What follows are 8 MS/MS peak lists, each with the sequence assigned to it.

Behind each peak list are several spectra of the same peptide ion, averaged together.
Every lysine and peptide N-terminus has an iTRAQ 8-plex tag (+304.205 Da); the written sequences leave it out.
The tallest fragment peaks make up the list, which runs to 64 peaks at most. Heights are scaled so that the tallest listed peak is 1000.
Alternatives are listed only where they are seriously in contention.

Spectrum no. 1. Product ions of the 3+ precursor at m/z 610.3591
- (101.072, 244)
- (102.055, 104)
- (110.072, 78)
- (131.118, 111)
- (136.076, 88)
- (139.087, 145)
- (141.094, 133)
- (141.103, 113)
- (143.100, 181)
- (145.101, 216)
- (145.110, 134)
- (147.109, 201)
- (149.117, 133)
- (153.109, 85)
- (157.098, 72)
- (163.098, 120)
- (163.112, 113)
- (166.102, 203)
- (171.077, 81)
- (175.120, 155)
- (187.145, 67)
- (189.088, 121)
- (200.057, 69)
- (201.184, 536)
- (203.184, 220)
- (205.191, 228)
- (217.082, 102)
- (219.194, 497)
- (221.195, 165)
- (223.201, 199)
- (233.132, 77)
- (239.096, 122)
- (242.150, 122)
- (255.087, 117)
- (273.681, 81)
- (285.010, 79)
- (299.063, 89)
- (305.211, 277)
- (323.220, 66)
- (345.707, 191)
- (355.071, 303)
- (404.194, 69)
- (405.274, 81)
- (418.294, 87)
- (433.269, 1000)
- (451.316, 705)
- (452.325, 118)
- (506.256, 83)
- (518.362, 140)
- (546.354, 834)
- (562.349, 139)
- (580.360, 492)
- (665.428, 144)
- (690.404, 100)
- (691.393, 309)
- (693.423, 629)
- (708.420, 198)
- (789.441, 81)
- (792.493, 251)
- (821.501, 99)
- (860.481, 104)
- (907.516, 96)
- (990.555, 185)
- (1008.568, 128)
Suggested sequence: QLFVN[Deamidated]TLQEK
Est. probability: 0.99
PTMs: deamidation on N5
Identified fragments: immonium Q at 101.072 | immonium E at 102.055 | int N[Deamidated]T-28 at 189.088 | int N[Deamidated]T at 217.082 | int LQ at 242.150 | intact tag at 305.211 | y3-18^2+ at 345.707 | a1 at 405.274 | b1 at 433.269 | y1 at 451.316 | y1 isotope at 452.325 | a2 at 518.362 | b2 at 546.354 | y2-18 at 562.349 | y2 at 580.360 | a3 at 665.428 | y3-18 at 690.404 | y3-17 at 691.393 | b3 at 693.423 | y3 at 708.420 | b4 at 792.493 | y4 at 821.501 | b5 at 907.516 | b6-18 at 990.555 | b6 at 1008.568

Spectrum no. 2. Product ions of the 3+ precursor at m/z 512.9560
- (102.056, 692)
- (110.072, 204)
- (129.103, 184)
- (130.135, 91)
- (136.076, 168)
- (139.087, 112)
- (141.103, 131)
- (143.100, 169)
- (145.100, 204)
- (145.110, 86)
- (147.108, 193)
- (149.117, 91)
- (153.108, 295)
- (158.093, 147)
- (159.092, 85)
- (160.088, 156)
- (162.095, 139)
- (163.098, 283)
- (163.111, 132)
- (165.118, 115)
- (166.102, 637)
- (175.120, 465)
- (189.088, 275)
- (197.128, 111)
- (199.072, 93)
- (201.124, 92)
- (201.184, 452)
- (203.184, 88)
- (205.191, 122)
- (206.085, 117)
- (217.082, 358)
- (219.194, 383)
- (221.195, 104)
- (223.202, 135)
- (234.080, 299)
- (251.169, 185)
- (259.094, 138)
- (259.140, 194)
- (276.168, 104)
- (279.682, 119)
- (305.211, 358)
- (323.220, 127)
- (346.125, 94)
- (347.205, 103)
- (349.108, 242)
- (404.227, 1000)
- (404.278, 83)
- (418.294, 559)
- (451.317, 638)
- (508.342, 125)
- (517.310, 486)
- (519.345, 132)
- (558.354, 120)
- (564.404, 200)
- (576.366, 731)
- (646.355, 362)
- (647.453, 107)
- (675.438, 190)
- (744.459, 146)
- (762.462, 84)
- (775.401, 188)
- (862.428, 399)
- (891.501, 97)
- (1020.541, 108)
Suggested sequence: LTGVSEELGATR
Est. probability: 0.99
PTMs: only the fixed ones
Identified fragments: immonium E at 102.056 | y1-17 at 158.093 | y1 at 175.120 | y2-17 at 259.140 | y2 at 276.168 | intact tag at 305.211 | int SEE at 346.125 | y3 at 347.205 | y4 at 404.227 | b1 at 418.294 | y5 at 517.310 | b2 at 519.345 | b3-18 at 558.354 | b3 at 576.366 | y6 at 646.355 | b4 at 675.438 | b5-18 at 744.459 | b5 at 762.462 | y7 at 775.401 | y8 at 862.428 | b6 at 891.501 | b7 at 1020.541

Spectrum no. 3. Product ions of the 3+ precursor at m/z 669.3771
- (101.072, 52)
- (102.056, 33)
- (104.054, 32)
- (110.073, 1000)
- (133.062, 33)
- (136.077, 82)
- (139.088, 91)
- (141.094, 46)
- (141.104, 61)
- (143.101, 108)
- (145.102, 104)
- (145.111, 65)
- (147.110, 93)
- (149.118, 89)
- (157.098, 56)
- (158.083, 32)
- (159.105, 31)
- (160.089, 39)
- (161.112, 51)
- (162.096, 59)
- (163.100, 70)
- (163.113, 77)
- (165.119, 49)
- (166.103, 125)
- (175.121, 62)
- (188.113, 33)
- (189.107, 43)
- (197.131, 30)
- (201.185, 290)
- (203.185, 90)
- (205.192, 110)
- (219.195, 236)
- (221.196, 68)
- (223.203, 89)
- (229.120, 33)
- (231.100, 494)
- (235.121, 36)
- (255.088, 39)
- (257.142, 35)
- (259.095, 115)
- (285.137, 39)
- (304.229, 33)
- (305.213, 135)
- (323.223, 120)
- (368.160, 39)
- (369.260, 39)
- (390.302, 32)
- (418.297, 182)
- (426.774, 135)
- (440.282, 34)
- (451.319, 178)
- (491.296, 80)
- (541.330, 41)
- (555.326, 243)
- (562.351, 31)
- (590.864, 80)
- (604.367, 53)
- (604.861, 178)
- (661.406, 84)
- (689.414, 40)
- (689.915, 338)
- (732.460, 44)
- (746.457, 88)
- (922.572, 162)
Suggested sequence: KDEQVIGIFHPD
Est. probability: 0.99
PTMs: only the fixed ones
Identified fragments: immonium Q at 101.072 | immonium E at 102.056 | immonium H at 110.073 | y2 at 231.100 | int HP at 235.121 | int FH-28 at 257.142 | int FH at 285.137 | intact tag at 305.213 | y3 at 368.160 | b1^2+ at 369.260 | b2^2+ at 426.774 | b3^2+ at 491.296 | b4^2+ at 555.326 | b5^2+ at 604.861 | b6^2+ at 661.406 | b7^2+ at 689.915 | b8^2+ at 746.457

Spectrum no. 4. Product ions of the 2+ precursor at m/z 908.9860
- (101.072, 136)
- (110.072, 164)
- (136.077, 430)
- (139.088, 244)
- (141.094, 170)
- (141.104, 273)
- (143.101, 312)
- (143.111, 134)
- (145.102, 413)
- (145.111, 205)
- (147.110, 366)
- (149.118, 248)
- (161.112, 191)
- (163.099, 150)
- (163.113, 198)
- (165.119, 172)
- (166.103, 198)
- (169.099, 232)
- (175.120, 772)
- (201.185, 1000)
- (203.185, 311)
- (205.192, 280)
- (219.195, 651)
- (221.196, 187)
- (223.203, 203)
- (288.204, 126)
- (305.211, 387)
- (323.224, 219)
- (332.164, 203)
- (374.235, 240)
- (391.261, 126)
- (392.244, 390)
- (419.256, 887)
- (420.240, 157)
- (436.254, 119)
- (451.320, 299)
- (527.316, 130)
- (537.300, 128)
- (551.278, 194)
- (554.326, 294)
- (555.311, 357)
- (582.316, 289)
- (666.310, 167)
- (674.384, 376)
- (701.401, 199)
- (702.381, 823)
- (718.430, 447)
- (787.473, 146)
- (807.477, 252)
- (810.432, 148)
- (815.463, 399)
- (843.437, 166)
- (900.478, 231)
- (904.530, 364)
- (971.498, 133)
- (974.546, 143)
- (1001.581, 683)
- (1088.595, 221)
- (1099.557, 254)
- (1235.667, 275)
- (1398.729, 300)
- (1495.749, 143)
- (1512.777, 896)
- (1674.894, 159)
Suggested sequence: NYFNQQPAYVLR
Est. probability: 0.99
PTMs: only the fixed ones
Identified fragments: immonium Q at 101.072 | immonium Y at 136.077 | y1 at 175.120 | y2 at 288.204 | intact tag at 305.211 | int PAY at 332.164 | a1 at 391.261 | b1 at 419.256 | a2 at 554.326 | a3 at 701.401 | y6 at 718.430 | b4 at 843.437 | parent-17^2+ at 900.478 | b5 at 971.498 | y8 at 974.546 | y9 at 1088.595 | b6 at 1099.557 | y10 at 1235.667 | y11 at 1398.729

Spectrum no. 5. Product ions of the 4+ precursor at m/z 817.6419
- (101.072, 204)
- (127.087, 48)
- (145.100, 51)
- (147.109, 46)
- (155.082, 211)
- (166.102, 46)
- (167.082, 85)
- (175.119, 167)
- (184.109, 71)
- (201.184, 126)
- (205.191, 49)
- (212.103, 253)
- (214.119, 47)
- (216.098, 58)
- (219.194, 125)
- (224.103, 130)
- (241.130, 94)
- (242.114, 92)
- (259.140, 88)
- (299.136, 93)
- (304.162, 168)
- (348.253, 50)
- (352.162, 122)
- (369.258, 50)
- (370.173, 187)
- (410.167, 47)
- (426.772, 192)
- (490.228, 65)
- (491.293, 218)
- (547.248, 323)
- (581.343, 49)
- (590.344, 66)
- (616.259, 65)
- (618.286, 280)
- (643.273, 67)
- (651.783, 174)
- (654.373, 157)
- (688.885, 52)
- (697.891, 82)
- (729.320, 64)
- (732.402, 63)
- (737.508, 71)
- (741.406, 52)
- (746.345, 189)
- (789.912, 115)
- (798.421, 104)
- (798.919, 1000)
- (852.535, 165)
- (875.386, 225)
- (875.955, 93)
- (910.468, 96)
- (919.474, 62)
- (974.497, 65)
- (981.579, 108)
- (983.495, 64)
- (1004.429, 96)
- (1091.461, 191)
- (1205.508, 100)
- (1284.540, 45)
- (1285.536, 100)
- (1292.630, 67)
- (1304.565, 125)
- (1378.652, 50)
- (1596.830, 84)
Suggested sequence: KDEPTQSSDPGSQPNSEEQAGGEER
Est. probability: 0.99
PTMs: only the fixed ones
Identified fragments: immonium Q at 101.072 | int PG-28 at 127.087 | int PG at 155.082 | y1 at 175.119 | int PN-28 at 184.109 | int PN at 212.103 | int QS at 216.098 | int PGS-18 at 224.103 | int PGS at 242.114 | int PNS at 299.136 | y2 at 304.162 | b1^2+ at 369.258 | int PGSQ at 370.173 | b2^2+ at 426.772 | y4 at 490.228 | b3^2+ at 491.293 | y5 at 547.248 | b5-18^2+ at 581.343 | b5^2+ at 590.344 | int PTQSSD at 616.259 | y6 at 618.286 | y12-17^2+ at 643.273 | y12^2+ at 651.783 | b6^2+ at 654.373 | b7-18^2+ at 688.885 | b7^2+ at 697.891 | y7-17 at 729.320 | b8-18^2+ at 732.402 | b1 at 737.508 | b8^2+ at 741.406 | y7 at 746.345 | b9-18^2+ at 789.912 | b9^2+ at 798.919 | b2 at 852.535 | y8 at 875.386 | b11^2+ at 875.955 | b12-18^2+ at 910.468 | b12^2+ at 919.474 | b13-18^2+ at 974.497 | b3 at 981.579 | b13^2+ at 983.495 | y9 at 1004.429 | y10 at 1091.461 | y11 at 1205.508 | y12-18 at 1284.540 | y12-17 at 1285.536 | b9 at 1596.830

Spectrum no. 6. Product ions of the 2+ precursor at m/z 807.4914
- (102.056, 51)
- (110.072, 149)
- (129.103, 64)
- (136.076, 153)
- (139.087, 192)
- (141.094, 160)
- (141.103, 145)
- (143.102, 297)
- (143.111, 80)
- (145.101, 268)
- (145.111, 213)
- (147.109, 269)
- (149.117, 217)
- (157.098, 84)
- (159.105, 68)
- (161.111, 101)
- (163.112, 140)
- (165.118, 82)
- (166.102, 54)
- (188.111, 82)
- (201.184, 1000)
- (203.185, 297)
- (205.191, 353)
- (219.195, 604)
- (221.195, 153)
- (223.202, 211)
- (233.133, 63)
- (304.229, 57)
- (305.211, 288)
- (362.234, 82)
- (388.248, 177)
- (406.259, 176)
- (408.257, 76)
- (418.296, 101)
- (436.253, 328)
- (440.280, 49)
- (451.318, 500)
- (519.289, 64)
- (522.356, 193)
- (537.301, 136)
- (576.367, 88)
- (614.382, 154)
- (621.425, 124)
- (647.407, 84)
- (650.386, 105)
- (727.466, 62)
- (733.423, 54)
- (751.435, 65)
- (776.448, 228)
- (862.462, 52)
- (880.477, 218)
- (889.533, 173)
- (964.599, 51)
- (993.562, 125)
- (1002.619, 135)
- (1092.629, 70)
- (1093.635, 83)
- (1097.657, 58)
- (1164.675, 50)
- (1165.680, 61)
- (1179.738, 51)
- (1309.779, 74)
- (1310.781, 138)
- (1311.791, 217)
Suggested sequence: MTLTEIVAK
Est. probability: 0.99
PTMs: only the fixed ones
Identified fragments: immonium E at 102.056 | intact tag at 305.211 | a1 at 408.257 | b1 at 436.253 | y1 at 451.318 | b2-18 at 519.289 | y2 at 522.356 | b2 at 537.301 | y3 at 621.425 | b3 at 650.386 | b4-18 at 733.423 | b4 at 751.435 | b5-18 at 862.462 | b5 at 880.477 | y6 at 964.599 | b6 at 993.562 | b7 at 1092.629 | b7 isotope at 1093.635

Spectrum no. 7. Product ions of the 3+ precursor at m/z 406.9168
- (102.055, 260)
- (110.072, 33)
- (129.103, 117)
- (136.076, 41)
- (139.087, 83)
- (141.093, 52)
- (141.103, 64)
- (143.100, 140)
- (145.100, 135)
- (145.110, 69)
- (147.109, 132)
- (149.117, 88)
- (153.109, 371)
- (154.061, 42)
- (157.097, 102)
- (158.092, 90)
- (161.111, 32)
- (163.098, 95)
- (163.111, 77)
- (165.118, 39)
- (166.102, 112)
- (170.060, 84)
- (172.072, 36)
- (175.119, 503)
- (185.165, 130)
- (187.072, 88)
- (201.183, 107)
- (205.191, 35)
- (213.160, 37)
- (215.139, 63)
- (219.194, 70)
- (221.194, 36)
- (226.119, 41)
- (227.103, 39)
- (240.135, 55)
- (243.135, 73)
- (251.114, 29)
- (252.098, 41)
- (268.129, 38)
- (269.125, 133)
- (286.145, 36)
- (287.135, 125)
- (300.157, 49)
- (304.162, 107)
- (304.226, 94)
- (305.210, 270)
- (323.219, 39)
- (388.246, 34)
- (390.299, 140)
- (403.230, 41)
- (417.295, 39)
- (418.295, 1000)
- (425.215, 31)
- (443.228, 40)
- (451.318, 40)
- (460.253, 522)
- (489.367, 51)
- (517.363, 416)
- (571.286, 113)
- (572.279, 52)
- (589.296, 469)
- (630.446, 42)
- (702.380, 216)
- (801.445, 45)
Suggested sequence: IVIEGVER
Est. probability: 0.99
PTMs: only the fixed ones
Identified fragments: immonium E at 102.055 | int GV-28 at 129.103 | int GV at 157.097 | y1-17 at 158.092 | y1 at 175.119 | int VI-28 at 185.165 | int EG at 187.072 | int VI at 213.160 | int IE-28 at 215.139 | int IE at 243.135 | int EGV-18 at 268.129 | int EGV at 286.145 | y2-17 at 287.135 | int IEG at 300.157 | y2 at 304.162 | intact tag at 305.210 | a1 at 390.299 | y3 at 403.230 | b1 at 418.295 | y4-17 at 443.228 | y4 at 460.253 | a2 at 489.367 | b2 at 517.363 | y5-18 at 571.286 | y5 at 589.296 | b3 at 630.446 | y6 at 702.380 | y7 at 801.445

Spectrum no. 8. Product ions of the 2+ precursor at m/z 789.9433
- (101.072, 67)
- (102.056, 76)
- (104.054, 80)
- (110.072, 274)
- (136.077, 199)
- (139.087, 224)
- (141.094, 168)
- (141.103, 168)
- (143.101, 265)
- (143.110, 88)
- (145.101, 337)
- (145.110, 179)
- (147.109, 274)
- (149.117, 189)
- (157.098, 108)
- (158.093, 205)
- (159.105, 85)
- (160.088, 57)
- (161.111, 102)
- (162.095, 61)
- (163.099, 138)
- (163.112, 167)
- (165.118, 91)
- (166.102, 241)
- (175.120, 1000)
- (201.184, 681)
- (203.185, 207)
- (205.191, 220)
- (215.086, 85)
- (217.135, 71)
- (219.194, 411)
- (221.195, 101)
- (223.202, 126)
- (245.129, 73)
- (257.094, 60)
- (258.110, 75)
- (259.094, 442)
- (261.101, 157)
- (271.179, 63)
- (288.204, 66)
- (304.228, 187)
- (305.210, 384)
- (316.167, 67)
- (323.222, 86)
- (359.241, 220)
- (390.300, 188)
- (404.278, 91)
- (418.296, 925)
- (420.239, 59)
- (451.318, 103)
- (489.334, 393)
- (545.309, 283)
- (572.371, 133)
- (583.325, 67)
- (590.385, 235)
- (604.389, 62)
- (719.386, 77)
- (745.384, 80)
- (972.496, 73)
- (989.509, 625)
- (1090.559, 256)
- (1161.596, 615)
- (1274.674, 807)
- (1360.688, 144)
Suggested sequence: LATPFAEGEALR
Est. probability: 0.99
PTMs: only the fixed ones
Identified fragments: immonium E at 102.056 | y1-17 at 158.093 | y1 at 175.120 | int AEG at 258.110 | y2-17 at 271.179 | y2 at 288.204 | intact tag at 305.210 | int PFA at 316.167 | y3 at 359.241 | a1 at 390.300 | b1 at 418.296 | b2 at 489.334 | y5 at 545.309 | b3-18 at 572.371 | b3 at 590.385 | y7 at 745.384 | y9 at 989.509 | y10 at 1090.559 | y11 at 1161.596

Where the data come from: Sample from Escherichia coli. Tandem mass spectra were obtained by HCD.